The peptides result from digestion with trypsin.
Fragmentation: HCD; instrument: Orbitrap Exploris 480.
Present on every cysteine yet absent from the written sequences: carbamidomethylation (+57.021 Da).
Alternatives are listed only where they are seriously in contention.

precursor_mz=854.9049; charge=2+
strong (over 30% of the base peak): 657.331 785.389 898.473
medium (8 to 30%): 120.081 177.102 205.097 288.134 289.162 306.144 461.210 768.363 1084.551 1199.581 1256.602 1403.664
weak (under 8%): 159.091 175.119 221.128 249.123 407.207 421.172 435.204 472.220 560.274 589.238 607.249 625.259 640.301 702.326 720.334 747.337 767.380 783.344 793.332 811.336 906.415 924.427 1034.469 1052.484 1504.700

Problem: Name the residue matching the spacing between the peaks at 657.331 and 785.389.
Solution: The match is glutamine (Q): gap 128.058, residue mass 128.059.

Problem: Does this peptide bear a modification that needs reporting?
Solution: The answer is no.

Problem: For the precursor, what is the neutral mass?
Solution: Mass (neutral) 1707.795 Da, computed as (m/z − 1.00728) × 2.

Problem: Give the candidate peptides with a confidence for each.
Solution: GFTFGDWLQPVGDNR [99%]

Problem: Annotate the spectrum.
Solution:
657.331,y6
785.389,y7
898.473,y8
1256.602,y11
1084.551,y9
289.162,y2
306.144,b3
461.210,y4
120.081,F immonium
1199.581,y10
288.134,b3-H2O
768.363,y7-NH3
205.097,b2
1403.664,y12
177.102,a2
607.249,b6-H2O
924.427,b8
811.336,b7
906.415,b8-H2O
221.128,internal-FT-CO
793.332,b7-H2O
421.172,internal-TFGD
767.380,y7-H2O
1034.469,b9-H2O
1052.484,b9
175.119,y1
640.301,y6-NH3
435.204,b4-H2O
159.091,W immonium
249.123,internal-FT
560.274,y5
783.344,a7
625.259,b6
1504.700,y13
472.220,internal-GDWL

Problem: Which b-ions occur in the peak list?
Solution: b2, b3, b6, b7, b8 and b9.

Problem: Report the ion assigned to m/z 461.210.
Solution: The peak at m/z 461.210 comes from y4, that is, the last 4 residues (GDNR), charge 1+.